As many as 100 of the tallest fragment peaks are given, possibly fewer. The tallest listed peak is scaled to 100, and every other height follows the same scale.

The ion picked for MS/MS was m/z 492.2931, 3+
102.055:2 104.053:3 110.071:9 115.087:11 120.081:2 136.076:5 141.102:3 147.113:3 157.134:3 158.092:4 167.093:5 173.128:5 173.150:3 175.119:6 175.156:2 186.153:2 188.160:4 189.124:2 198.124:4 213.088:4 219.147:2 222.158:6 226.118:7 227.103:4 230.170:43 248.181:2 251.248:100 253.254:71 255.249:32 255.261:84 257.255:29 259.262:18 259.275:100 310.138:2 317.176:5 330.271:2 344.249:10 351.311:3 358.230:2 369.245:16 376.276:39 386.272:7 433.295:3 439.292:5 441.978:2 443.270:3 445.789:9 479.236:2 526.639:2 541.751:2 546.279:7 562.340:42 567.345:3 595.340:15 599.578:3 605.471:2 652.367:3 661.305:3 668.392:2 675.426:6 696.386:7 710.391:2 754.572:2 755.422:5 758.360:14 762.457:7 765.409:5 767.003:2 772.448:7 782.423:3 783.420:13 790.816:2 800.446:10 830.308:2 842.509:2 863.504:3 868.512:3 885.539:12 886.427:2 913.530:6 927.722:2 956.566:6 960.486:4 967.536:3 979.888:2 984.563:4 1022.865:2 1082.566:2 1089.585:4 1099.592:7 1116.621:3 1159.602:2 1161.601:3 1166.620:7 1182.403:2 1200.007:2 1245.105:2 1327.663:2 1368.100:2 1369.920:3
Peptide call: [+229.1629]-RPETSLADK[+229.1629]
P(correct): 0.99
Modifications: a TMT 6/10/11-plex tag on the N-terminus and a TMT 6/10/11-plex tag on K9
Elemental formula: C58[13C]8H113N15[15N]2O20
Explained intensity: 25%
Backbone bonds with an ion: 7 of 8
Precursor neutral mass: 1473.857 Da
Fragment matches: 102.06 -> Imm-E, 230.17 -> whole tag, 376.28 -> y1, 386.27 -> b1, 562.34 -> y3, 595.34 -> b3-NH3, 675.43 -> y4, 696.39 -> b4-NH3, 762.46 -> y5, 772.45 -> a5, 783.42 -> b5-NH3, 800.45 -> b5, 863.50 -> y6, 885.54 -> a6, 913.53 -> b6, 956.57 -> a7, 967.54 -> b7-NH3, 984.56 -> b7, 1082.57 -> b8-NH3, 1099.59 -> b8

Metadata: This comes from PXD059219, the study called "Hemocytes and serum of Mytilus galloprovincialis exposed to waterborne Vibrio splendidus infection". The sample originates from Mytilus galloprovincialis. Recorded for this sample: run type: fraction series; material: hemocytes; tmt mix: 5 control and 5 Vibrio splendidus infected pools; fraction: high pH fraction 4. The peptides result from digestion with trypsin. Which instrument? LTQ Orbitrap Elite.